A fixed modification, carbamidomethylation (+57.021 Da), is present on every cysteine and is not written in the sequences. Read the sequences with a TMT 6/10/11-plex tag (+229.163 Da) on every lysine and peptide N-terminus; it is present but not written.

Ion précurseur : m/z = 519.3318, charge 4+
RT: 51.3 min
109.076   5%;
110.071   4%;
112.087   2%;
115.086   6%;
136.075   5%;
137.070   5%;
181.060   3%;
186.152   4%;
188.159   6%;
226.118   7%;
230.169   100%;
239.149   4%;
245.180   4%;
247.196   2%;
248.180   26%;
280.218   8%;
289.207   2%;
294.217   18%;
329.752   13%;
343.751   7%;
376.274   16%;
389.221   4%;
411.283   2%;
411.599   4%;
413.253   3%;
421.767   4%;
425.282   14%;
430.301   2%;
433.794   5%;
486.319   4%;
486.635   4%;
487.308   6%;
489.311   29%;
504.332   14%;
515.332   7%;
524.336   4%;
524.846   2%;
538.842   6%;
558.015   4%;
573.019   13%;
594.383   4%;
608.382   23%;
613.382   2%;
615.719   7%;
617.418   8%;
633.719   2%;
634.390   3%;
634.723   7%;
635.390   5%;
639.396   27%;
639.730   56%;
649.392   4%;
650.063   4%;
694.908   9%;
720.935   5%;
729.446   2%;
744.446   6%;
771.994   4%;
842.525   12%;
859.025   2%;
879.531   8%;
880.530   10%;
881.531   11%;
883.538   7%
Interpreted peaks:
112.087,immonium R-NH3
136.075,immonium Y
230.169,tag ion
294.217,b1(2+)
343.751,b2(2+)
376.274,y1
411.599,b6(3+)
413.253,y5-NH3(2+)
421.767,y5(2+)
425.282,b3(2+)
486.319,y2-H2O
486.635,b8(3+)
487.308,y2-NH3
489.311,b4(2+)
504.332,y2
524.336,b9(3+)
538.842,b5(2+)
608.382,b6-NH3(2+)
613.382,y8(2+)
617.418,y3
694.908,y9(2+)
720.935,b8-NH3(2+)
729.446,b8(2+)
744.446,y10(2+)
842.525,y5
Proposed peptide: KVYQVRPQLQK - 99%
Modifications: only the fixed ones; Error: -2.4 ppm; Explained intensity: 51%; Backbone bonds with an ion: 9 of 10; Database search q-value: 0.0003; From protein: E3 ubiquitin/ISG15 ligase TRIM25 (Trim25, Q61510); Protein positions: 55-65; Protein's organism: Mus musculus

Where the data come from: The sample is from Mus musculus. Conditions of this sample: material: CD4+ T cell blasts; extract: streptavidin affinity purification; mixed: p110δ-AviTag vs control pull-down, unstimulated vs TCR-stimulated. Proteins were cut into peptides with trypsin. Mass spectrometer Q Exactive Plus, fragmentation HCD.